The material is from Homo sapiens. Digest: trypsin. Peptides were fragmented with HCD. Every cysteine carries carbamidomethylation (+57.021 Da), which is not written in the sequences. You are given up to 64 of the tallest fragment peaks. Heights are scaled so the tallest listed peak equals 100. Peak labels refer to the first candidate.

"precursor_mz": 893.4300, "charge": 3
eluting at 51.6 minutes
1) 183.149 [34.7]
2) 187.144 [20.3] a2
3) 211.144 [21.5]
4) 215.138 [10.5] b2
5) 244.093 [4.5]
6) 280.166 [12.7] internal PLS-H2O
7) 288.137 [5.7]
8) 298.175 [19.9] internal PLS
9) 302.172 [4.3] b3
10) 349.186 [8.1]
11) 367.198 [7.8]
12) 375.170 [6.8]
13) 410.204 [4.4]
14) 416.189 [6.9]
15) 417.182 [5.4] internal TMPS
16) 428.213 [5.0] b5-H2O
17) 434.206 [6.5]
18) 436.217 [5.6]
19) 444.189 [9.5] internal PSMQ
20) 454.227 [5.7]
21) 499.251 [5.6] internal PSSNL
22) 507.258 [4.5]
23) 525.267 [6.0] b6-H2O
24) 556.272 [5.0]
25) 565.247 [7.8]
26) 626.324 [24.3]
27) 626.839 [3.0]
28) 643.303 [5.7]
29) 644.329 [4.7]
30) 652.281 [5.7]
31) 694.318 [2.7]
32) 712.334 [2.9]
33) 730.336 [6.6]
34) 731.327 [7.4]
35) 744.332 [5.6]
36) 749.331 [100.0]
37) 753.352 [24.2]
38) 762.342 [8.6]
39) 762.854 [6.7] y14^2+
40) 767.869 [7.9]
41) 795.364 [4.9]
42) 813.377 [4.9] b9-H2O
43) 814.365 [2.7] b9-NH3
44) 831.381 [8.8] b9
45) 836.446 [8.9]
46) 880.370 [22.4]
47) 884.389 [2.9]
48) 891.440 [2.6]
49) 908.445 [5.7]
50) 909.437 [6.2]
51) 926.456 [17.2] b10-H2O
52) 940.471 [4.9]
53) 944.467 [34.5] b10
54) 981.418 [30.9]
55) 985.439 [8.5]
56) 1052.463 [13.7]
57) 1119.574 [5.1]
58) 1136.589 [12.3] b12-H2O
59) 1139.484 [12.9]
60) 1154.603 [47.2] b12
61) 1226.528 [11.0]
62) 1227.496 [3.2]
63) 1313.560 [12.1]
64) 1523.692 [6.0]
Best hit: TLSSGPSSNLPLPLSSSATMPSMQCK, probability 60%